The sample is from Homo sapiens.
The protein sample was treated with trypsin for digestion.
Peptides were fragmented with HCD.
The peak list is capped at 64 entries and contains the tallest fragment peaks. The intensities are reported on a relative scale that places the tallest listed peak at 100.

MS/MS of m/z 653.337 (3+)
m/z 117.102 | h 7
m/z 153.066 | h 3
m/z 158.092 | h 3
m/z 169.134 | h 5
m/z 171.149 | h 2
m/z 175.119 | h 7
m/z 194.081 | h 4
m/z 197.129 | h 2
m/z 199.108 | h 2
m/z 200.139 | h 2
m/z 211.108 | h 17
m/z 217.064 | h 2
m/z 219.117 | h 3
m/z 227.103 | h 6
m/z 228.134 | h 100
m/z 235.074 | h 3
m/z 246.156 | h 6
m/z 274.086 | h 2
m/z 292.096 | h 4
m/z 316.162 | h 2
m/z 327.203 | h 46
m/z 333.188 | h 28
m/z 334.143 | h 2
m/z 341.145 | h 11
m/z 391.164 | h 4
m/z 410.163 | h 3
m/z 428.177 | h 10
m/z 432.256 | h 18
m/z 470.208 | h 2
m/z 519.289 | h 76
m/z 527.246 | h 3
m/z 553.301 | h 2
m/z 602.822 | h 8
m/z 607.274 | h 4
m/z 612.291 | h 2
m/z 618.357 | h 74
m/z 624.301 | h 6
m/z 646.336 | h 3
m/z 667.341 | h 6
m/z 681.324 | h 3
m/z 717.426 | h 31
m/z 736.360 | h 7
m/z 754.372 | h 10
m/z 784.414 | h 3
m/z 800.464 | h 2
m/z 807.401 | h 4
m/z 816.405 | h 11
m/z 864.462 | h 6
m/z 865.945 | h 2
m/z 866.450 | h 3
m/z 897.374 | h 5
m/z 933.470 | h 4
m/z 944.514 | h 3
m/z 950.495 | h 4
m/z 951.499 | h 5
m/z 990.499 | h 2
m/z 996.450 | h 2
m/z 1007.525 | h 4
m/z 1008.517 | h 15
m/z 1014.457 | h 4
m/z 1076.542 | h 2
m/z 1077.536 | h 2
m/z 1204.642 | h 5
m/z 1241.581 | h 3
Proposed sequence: VQVPENSPVGSM(+15.99)VVSVSAR, probability 0.99
Chemical formula: C82H140N24O29S; Matched intensity: 92%; From protein: Protocadherin beta-7 (PCDHB7, Q9Y5E2); Protein positions: 249-267; Protein's organism: Homo sapiens
Annotated peaks:
175.119 → y1
246.156 → y2
333.188 → y3
432.256 → y4
519.289 → y5
618.357 → y6
717.426 → y7
864.462 → y8
951.499 → y9
1008.517 → y10
1204.642 → y12
602.822 → y12 2+
646.336 → y13 2+
816.405 → y16 2+
865.945 → y17 2+
228.134 → b2
327.203 → b3
553.301 → b5
667.341 → b6
754.372 → b7
950.495 → b9
1007.525 → b10
1241.581 → b12
158.092 → y1-NH3
316.162 → y3-NH3
800.464 → y8-CH4SO
944.514 → y10-CH4SO
807.401 → y16-H2O 2+
211.108 → b2-NH3
736.360 → b7-H2O
933.470 → b9-NH3
1076.542 → b11-H2O
200.139 → a2
169.134 → int. VP-CO
197.129 → int. VP
199.108 → int. PE-CO
217.064 → int. SM(+15.99)-H2O
227.103 → int. PE
235.074 → int. SM(+15.99)
274.086 → int. GSM(+15.99)-H2O
292.096 → int. GSM(+15.99)
334.143 → int. SM(+15.99)V
341.145 → int. PEN
391.164 → int. VGSM(+15.99)
428.177 → int. PENS
624.301 → int. PENSPV
866.450 → y17 2+ iso1
1077.536 → b11-H2O iso1